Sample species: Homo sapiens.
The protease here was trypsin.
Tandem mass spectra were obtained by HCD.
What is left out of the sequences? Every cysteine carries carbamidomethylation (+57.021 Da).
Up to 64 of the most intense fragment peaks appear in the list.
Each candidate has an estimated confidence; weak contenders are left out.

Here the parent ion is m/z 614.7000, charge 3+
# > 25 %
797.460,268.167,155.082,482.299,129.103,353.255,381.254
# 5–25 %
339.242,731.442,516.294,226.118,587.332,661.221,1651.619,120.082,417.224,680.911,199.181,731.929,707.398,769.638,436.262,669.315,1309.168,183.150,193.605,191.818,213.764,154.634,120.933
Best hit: PGLLTPQPLKPLAVGAGGR [90%]
Molecular formula: C84H144N24O22
Monoisotopic mass: 1841.0887 Da
Precursor mass error: -5.7 ppm
Explained intensity: 69%
From protein: Gamma-tubulin complex component 6 (TUBGCP6, Q96RT7)
Taxon: Homo sapiens
Precursor neutral mass: 1841.078 Da
Stretches of unproven order: P1-G2, P6-K10, P11-L12, G15-R19
Peak annotations: 417.224 y(5), 516.294 y(6), 587.332 y(7), 797.460 y(9), 680.911 y(14)++, 731.442 y(15)++, 155.082 b(2), 268.167 b(3), 381.254 b(4), 482.299 b(5), 353.255 a(4), 226.118 internal PQ, 339.242 internal PLK, 436.262 internal PQPL